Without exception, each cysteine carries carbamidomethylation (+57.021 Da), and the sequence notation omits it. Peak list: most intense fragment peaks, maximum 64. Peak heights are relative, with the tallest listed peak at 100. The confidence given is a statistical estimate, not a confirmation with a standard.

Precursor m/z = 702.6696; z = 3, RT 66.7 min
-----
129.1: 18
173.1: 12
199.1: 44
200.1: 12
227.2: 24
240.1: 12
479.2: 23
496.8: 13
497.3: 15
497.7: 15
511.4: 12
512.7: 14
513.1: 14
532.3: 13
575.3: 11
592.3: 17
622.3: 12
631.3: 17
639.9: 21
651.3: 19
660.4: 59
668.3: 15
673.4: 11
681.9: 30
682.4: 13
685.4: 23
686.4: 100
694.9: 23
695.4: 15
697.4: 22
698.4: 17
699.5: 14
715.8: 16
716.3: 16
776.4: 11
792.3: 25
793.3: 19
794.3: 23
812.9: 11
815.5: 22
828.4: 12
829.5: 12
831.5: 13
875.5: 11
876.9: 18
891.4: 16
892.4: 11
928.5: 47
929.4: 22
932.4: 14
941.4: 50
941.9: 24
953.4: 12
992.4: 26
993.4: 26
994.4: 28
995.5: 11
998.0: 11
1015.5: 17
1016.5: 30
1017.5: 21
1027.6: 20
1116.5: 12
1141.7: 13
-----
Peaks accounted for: b8-NH3 941.4, a2 199.1, y8 992.4, y6 792.3, b2 227.2, y1-H2O 129.1, b9 1015.5, y7 891.4, b13^2 715.8, y8^2 496.8, y7 13C 892.4
Suggested sequence: IIEKDVMEGVTVDDHM(ox)MK
Confidence: possible
Next best: IIEKDVMEGVTVDDHMM(ox)K - possible
Source protein: DBIRD complex subunit ZNF326 (ZNF326, Q5BKZ1); Position in protein: 384-401; Taxon: Homo sapiens

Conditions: Origin (species): Homo sapiens. Digestion: trypsin. Acquired on Orbitrap Fusion Lumos with HCD. Fragments were measured at unit resolution, so match them within 0.5 m/z.